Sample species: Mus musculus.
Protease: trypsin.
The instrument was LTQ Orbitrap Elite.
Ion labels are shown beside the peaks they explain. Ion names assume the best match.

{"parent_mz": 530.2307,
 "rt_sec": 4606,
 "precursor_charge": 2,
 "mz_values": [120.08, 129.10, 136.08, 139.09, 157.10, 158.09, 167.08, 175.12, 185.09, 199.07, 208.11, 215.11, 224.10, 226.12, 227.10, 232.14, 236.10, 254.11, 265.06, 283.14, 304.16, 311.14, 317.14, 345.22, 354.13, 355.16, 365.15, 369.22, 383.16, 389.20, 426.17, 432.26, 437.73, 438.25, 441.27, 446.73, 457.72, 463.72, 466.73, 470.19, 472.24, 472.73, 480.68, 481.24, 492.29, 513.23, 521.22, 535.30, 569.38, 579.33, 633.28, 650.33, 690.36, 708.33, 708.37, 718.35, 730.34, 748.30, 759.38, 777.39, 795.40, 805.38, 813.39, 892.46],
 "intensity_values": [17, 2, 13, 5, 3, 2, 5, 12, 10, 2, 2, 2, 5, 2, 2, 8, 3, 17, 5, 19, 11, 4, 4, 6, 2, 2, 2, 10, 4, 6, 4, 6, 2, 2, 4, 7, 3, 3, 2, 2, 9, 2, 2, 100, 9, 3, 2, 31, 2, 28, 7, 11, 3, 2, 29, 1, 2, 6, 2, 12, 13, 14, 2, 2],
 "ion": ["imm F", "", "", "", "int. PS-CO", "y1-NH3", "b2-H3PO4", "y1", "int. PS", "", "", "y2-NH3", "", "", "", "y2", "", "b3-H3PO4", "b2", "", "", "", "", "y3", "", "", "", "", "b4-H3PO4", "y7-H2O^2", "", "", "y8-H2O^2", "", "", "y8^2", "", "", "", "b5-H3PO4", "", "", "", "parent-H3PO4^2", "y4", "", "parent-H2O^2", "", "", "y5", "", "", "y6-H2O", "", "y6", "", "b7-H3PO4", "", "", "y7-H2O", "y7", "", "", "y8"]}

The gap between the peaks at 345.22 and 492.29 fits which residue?
The observed gap, 147.07, agrees with the residue mass of phenylalanine (F), 147.07.

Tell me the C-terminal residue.
Arginine, written R.

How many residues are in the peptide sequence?
9 amino acid residues.

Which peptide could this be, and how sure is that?
S[Phospho]PSESFIGR - secure

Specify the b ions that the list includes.
b2.